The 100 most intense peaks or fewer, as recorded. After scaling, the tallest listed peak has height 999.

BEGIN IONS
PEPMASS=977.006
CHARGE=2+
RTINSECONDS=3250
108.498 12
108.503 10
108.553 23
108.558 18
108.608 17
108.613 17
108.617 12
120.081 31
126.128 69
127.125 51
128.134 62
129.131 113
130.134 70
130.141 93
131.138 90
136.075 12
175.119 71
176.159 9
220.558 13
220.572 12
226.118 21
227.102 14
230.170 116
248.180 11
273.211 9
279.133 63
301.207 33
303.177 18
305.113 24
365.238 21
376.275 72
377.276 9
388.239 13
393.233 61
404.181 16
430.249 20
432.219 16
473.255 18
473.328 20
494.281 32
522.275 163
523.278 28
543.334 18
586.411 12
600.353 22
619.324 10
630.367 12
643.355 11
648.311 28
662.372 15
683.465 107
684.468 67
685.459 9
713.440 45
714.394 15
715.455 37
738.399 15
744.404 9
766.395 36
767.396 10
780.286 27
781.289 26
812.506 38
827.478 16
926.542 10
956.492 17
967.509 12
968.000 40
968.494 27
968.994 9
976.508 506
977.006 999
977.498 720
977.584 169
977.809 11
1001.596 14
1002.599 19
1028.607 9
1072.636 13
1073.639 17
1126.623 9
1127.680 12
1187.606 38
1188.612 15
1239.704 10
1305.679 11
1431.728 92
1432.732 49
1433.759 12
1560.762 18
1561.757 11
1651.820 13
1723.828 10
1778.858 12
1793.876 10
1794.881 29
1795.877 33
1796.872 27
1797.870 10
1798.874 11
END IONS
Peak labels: 175.119 -> y1, 648.311 -> y5, 1187.606 -> y10, 1431.728 -> y12, 1560.762 -> y13, 393.233 -> b1, 522.275 -> b2, 619.324 -> b3, 766.395 -> b4, 1305.679 -> b9, 365.238 -> a1, 494.281 -> a2, 738.399 -> a4, 968.000 -> precursor-18(2+), 977.006 -> precursor(2+), 120.081 -> F immonium, 136.075 -> Y immonium, 230.170 -> tag ion, 126.128 -> tag reporter, 127.125 -> tag reporter, 128.134 -> tag reporter, 129.131 -> tag reporter, 130.134 -> tag reporter, 130.141 -> tag reporter, 131.138 -> tag reporter, 523.278 -> b2+i, 767.396 -> b4+i, 968.494 -> precursor-18(2+)+i, 968.994 -> precursor-18(2+)+2i, 1188.612 -> y10+i, 1432.732 -> y12+i, 1561.757 -> y13+i
ID: (+229.16)-YEPFPLSLEAC(+57.02)LER
Conf.: 0.90
Modified residues: a TMT 6/10/11-plex tag on the N-terminus and carbamidomethylation on C11 | Elemental formula: C86[13C]4H138N19[15N]O26S | Monoisotopic mass: 1951.9916 Da | Backbone bonds with an ion: 6 of 13 | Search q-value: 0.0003 | Taxon: Oceanidesulfovibrio marinus | Observed mass: 1951.997 Da | Order not fixed by the main ion series: P5-E9, A10-E13

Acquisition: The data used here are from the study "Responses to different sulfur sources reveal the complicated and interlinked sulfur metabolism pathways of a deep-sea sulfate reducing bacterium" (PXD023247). The specimen is from Oceanidesulfovibrio marinus. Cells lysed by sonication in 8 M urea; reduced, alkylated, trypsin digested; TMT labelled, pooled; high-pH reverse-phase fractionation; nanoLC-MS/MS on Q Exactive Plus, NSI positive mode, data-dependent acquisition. Recorded for this sample: run type: fraction series; strain: CS1; material: cells. The peptides come from proteins digested with trypsin. MS/MS on Q Exactive Plus, fragmentation by HCD.